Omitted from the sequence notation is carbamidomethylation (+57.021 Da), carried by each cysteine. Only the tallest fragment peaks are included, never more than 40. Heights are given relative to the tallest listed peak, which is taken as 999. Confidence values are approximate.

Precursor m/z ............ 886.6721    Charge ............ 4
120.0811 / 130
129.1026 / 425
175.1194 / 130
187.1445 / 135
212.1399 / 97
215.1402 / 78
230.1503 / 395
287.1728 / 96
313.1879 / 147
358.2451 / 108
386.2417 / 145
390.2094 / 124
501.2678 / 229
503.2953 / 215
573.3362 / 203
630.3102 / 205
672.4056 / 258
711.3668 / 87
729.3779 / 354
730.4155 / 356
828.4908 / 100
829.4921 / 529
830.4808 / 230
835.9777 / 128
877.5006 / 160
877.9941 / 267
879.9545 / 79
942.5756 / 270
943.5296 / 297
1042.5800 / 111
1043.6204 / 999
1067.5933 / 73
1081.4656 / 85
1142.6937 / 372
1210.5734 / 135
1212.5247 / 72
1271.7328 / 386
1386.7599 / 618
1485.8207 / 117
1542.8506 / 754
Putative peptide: FDDSSIQLFGSGIQPHHCDLTNMDGVVTVTPR (low)
Precursor neutral mass: 3542.659 Da
Peak labels:
immonium F: 120.0811
y1: 175.1194
y5^2+: 287.1728
y7^2+: 386.2417
y5: 573.3362
y6: 672.4056
y8: 828.4908
y9: 943.5296

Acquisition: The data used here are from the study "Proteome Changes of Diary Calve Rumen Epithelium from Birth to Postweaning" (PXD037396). The specimen is from Bos taurus. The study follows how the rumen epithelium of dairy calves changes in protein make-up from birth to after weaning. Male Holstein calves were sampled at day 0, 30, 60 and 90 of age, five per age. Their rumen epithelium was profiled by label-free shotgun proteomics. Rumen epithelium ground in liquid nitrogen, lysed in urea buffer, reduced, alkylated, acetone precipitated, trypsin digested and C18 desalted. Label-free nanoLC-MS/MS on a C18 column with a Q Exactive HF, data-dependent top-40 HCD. Sample details: strain: Holstein; material: rumen epithelium. Proteolysis was carried out with trypsin. Instrument: Q Exactive HF, HCD.